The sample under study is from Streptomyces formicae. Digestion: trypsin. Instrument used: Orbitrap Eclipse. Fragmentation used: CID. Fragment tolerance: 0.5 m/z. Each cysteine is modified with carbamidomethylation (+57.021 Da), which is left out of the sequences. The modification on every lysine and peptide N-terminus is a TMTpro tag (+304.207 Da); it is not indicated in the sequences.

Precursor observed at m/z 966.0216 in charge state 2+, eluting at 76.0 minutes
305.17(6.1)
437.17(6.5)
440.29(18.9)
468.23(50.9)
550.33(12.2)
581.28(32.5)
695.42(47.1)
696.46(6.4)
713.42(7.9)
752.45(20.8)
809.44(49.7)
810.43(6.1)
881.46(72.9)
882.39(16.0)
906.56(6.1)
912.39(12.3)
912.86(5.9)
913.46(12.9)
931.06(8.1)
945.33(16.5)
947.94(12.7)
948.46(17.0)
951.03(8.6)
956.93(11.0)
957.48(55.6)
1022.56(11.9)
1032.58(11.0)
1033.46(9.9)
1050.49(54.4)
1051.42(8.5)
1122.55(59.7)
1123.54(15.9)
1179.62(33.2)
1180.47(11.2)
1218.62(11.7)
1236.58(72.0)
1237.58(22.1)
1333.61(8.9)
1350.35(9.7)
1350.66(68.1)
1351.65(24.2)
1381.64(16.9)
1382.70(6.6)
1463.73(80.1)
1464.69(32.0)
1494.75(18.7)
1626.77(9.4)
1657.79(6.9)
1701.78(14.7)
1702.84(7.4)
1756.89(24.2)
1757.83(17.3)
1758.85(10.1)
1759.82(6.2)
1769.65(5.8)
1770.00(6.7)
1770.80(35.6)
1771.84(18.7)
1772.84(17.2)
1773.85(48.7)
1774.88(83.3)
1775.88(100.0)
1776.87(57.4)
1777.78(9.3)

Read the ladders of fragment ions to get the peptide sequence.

Charge 2+ and m/z 966.0216 put the neutral mass of the precursor at 1930.029 Da.

y series read C-terminus first; origin at water plus a proton (19.018):
y? 437.17: +418.15 = residues not identified by this step
y? 550.33: +113.16 = L/I
y? 713.42: +163.09 = Y
y? 881.46: +168.04 = a gap consistent with A + P
y? 1122.55: +241.09 = a gap consistent with L/I + Q
y? 1179.62: +57.07 = G
y? 1236.58: +56.96 = G
y? 1350.66: +114.08 = N
y? 1463.73: +113.07 = L/I
From the final y ion to the full peptide (MH+): 467.31 = Y with the terminal +304.21

b series, reading in from the N-terminus, initial value a proton (1.007):
b1 468.23: +467.22 = Y with the terminal +304.21
b2 581.28: +113.05 = L/I
b3 695.42: +114.14 = N
b4 752.45: +57.03 = G
b5 809.44: +56.99 = G
b6 906.56: +97.12 = P
b8 1050.49: +143.93 = a gap consistent with G + S
b10 1218.62: +168.13 = a gap consistent with A + P
b11 1381.64: +163.02 = Y
b12 1494.75: +113.11 = L/I
b13 1657.79: +163.04 = Y
b14 1756.89: +99.10 = V
Step from the final b ion to the whole peptide (MH+ - H2O): 156.14 = R

What the steps support is YLNGGP[143.93][168.13]YLYVR; they leave the rest open. Read L as L or I.

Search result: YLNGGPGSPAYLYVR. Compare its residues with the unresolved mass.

- GS: calculated 144.053, observed 143.93
- PA: calculated 168.090, observed 168.13
Total: 1930.027 Da calculated, 1930.029 Da from the precursor.

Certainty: 0.99
Identified fragments: 437.17 y3 +YVR | 550.33 y4 +L | 713.42 y5 +Y | 881.46 y7 +PA | 1122.55 y10 +PGS | 1179.62 y11 +G | 1236.58 y12 +G | 1350.66 y13 +N | 1463.73 y14 +L | 468.23 b1 +Y | 581.28 b2 +L | 695.42 b3 +N | 752.45 b4 +G | 809.44 b5 +G | 906.56 b6 +P | 1050.49 b8 +GS | 1218.62 b10 +PA | 1381.64 b11 +Y | 1494.75 b12 +L | 1657.79 b13 +Y | 1756.89 b14 +V | 1333.61 y13-NH3 | 1032.58 b8-H2O | 440.29 a1 | 1022.56 a8 | 956.93 p-H2O²⁺ | 696.46 b3+i | 810.43 b5+i | 882.39 y7+i | 1051.42 b8+i | 1123.54 y10+i | 1180.47 y11+i | 1237.58 y12+i | 1351.65 y13+i | 1382.70 b11+i | 1464.69 y14+i | 1757.83 b14+i